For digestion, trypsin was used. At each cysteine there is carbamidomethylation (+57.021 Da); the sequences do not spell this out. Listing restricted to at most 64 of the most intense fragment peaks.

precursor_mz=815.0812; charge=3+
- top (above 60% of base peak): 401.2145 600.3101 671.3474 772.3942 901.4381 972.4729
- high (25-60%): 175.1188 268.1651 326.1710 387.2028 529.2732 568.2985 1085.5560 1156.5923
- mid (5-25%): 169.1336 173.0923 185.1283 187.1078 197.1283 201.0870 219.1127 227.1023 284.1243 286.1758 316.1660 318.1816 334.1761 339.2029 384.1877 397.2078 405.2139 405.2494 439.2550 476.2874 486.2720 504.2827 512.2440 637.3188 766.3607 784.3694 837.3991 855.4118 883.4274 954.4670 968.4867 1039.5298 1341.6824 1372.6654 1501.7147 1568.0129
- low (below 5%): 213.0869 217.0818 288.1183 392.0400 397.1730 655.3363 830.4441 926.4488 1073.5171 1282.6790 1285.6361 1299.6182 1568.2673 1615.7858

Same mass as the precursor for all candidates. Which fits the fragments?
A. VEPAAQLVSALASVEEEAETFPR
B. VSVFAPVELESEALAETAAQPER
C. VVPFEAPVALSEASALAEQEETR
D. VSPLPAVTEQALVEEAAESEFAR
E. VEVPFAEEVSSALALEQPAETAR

It is B, VSVFAPVELESEALAETAAQPER. b and y ion matches: 3 for A, 16 for B, 2 for C, 2 for D and 4 for E.

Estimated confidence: 0.99
Labelled peaks: 175.1188: y1 | 401.2145: y3 | 529.2732: y4 | 600.3101: y5 | 671.3474: y6 | 772.3942: y7 | 901.4381: y8 | 972.4729: y9 | 1085.5560: y10 | 1156.5923: y11 | 1285.6361: y12 | 1372.6654: y13 | 1501.7147: y14 | 187.1078: b2 | 286.1758: b3 | 504.2827: b5 | 384.1877: y3-NH3 | 512.2440: y4-NH3 | 883.4274: y8-H2O | 954.4670: y9-H2O | 268.1651: b3-H2O | 486.2720: b5-H2O | 476.2874: a5 | 169.1336: PV-CO internal | 173.0923: TA internal | 185.1283: AL internal | 197.1283: PV internal | 201.0870: EA internal | 217.0818: ES internal | 219.1127: FA internal | 227.1023: PE internal | 288.1183: SEA internal | 316.1660: FAP internal | 318.1816: VFA internal | 326.1710: PVE internal | 334.1761: SVF internal | 397.2078: APVE internal | 405.2139: SVFA internal | 439.2550: PVEL internal | 568.2985: PVELE internal